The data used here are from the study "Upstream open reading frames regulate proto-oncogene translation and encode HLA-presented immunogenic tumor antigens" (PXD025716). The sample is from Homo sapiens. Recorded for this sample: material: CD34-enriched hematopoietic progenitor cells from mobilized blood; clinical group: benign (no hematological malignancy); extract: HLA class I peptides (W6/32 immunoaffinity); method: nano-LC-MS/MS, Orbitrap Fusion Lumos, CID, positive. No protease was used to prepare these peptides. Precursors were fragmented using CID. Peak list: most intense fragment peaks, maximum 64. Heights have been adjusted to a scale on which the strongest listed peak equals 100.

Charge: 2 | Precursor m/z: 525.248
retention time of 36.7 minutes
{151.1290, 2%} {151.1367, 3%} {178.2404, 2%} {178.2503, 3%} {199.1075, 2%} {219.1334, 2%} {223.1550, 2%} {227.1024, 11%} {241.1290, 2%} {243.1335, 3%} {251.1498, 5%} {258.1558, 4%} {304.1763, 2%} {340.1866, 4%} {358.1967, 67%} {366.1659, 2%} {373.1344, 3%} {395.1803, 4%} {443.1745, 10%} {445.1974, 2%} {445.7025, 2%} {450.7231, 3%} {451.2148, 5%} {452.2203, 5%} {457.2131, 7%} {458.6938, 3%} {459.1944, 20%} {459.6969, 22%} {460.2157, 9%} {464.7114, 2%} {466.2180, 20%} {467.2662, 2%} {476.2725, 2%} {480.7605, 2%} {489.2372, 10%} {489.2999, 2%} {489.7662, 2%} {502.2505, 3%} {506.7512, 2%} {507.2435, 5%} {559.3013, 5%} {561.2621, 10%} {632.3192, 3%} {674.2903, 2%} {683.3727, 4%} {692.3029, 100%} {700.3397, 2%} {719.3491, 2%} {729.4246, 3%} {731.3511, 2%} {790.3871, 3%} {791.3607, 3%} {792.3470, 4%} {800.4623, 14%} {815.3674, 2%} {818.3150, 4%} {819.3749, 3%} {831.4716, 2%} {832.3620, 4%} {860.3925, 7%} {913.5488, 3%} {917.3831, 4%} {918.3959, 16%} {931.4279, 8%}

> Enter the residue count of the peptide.
Peptide length = 9 residues.

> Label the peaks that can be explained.
ion	m/z
b6	692.3029
y3	358.1967
b8	918.3959
internal PE	227.1024
y4	489.2372
b5	561.2621
internal RSSE	460.2157
b7 2+	395.1803
y7	792.3470
b2	258.1558
y3-H2O	340.1866
y2-H2O	243.1335
internal PE-CO	199.1075
b6-H2O	674.2903
b2-NH3	241.1290

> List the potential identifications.
TRSSEMPEL
Posterior probability: 99%